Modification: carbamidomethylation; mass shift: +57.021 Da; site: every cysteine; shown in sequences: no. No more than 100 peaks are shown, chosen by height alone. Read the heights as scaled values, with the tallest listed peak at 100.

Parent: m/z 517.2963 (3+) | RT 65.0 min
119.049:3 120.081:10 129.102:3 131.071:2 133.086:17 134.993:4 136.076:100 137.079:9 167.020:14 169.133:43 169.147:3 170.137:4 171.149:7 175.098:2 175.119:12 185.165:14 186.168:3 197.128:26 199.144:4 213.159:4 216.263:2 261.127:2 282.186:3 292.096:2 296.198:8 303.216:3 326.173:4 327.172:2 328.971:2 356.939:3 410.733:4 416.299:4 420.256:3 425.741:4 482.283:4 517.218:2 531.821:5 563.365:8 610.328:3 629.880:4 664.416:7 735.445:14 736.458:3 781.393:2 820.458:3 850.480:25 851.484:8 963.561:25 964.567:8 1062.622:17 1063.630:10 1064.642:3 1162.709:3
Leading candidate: AGYPVVLDATFLKR
Estimated confidence: 99%
Molecular formula: C73H116N18O19 | Error: +0.4 ppm | Intensity explained: 82% | Bonds covered: 10 of 13 | Neutral mass: 1548.867 Da
Labelled peaks: 136.08 immonium Y, 169.13 PV-CO internal, 197.13 PV internal, 963.56 y8, 850.48 y7, 1062.62 y9, 735.45 y6, 185.17 VL-CO internal, 175.12 y1, 120.08 immonium F, 1063.63 y9 isotope, 137.08 immonium Y isotope, 563.37 y4, 851.48 y7 isotope, 296.20 PVV internal, 964.57 y8 isotope, 171.15 VV-CO internal, 664.42 y5, 531.82 y9++, 425.74 y7++, 213.16 VL internal, 416.30 y3, 629.88 y11++, 482.28 y8++, 199.14 VV internal, 170.14 PV-CO internal isotope, 303.22 y2, 420.26 y11+++, 186.17 VL-CO internal isotope, 1064.64 y9 2nd isotope, 282.19 y4++

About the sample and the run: Protease: trypsin. Spectra were acquired by HCD fragmentation; the instrument was Q Exactive.